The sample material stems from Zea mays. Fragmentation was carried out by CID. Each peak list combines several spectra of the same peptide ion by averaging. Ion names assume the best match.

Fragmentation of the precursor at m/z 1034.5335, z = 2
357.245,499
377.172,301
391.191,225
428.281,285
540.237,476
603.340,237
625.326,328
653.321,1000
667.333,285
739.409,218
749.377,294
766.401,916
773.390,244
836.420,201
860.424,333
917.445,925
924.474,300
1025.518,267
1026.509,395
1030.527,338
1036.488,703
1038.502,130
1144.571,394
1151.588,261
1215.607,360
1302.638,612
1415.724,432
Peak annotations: 357.245 [y3+]; 428.281 [y4+]; 773.390 [y7+]; 860.424 [y8+]; 917.445 [y9+]; 1030.527 [y10+]; 1144.571 [y11+]; 1215.607 [y12+]; 1302.638 [y13+]; 1415.724 [y14+]; 377.172 [b3+]; 540.237 [b4+]; 653.321 [b5+]; 766.401 [b6+]; 924.474 [b8+]; 1038.502 [b9+]; 1151.588 [b10+]; 749.377 [b6-NH3+]; 625.326 [a5+]; 1025.518 [parent-H2O++]; 391.191 [internal-NYL]
Putative peptide: VYNYLLSANLGSTDEAPIK
Assignment confidence: 99%
Other contenders: none
Modifications: none
Intensity explained: 81%
Backbone bonds with an ion: 12 of 18
Order not fixed by the main ion series: V1-N3, T13-E15, P17-K19